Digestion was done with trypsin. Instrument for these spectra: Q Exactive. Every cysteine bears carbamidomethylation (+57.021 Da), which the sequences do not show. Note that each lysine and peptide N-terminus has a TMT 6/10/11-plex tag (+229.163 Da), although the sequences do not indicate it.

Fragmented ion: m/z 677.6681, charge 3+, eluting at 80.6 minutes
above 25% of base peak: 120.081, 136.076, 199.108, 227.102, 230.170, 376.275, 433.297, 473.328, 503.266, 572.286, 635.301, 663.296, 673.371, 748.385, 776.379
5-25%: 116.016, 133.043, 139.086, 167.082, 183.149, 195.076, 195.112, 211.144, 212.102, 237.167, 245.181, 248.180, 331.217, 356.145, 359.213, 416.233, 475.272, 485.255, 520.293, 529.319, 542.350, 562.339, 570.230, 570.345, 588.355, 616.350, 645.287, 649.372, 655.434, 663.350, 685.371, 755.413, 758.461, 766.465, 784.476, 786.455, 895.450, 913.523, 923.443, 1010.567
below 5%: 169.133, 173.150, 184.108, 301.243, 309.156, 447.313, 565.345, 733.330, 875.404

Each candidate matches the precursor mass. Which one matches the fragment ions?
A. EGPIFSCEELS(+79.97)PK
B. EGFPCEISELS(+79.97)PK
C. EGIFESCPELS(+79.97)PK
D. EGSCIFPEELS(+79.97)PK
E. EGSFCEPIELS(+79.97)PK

Answer: D (EGSCIFPEELS(+79.97)PK). b and y ions matched in the spectrum: 5 for A, 6 for B, 6 for C, 9 for D and 6 for E.

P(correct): 0.99
Annotated peaks: immonium F at 120.081; immonium C(cam) at 133.043; int. PE-CO at 199.108; int. PE at 227.102; intact tag at 230.170; y2(2+) at 237.167; a1 at 331.217; int. PEE at 356.145; b1 at 359.213; y1 at 376.275; b2 at 416.233; y2 at 473.328; a3 at 475.272; b3-H2O at 485.255; b3 at 503.266; y3-H3PO4 at 542.350; a4 at 635.301; b4-H2O at 645.287; y4-H3PO4 at 655.434; b4 at 663.296; a5 at 748.385; b5 at 776.379; y5-H3PO4 at 784.476; a6 at 895.450; y6-H3PO4 at 913.523; b6 at 923.443; y7-H3PO4 at 1010.567